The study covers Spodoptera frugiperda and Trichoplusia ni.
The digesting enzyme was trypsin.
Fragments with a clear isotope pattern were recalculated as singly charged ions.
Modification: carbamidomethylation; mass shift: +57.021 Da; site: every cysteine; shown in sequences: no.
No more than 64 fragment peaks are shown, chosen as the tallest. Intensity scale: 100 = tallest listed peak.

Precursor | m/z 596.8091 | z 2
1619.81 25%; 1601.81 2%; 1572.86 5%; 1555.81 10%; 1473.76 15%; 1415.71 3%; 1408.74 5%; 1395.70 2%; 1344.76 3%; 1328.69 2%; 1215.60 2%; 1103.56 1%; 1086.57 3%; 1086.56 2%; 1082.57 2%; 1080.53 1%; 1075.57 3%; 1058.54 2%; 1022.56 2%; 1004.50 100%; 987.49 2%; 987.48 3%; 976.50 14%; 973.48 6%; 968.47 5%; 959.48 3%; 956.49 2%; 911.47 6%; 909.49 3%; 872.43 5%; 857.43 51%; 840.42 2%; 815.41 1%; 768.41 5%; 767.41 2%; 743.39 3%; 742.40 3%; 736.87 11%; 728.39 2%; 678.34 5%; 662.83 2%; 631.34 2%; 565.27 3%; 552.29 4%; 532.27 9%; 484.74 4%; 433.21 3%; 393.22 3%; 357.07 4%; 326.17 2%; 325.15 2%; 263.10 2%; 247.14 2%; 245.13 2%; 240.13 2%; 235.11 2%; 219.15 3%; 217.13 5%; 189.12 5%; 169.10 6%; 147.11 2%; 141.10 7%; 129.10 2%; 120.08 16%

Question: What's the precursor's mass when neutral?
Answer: Multiplying (m/z − 1.00728) by 2 gives a neutral mass of 1191.604 Da.

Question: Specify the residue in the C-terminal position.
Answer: A (alanine).

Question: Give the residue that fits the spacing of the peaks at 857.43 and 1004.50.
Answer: Gap 147.07: phenylalanine (F), residue mass 147.07.

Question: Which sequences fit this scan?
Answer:
1. GGFNRPLDFVA	99%

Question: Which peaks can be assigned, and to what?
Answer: 189.12 [y2], 532.27 [b5], 742.40 [b7], 857.43 [b8], 1004.50 [b9], 1103.56 [b10], 552.29 [b10++], 433.21 [y4-H2O], 987.48 [b9-NH3], 1086.56 [b10-NH3], 976.50 [a9], 1075.57 [a10], 219.15 [int. FV-CO], 235.11 [int. DF-CO], 247.14 [int. FV], 263.10 [int. DF], 326.17 [int. PLD], 120.08 [imm F]

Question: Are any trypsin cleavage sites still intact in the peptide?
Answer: No site was missed.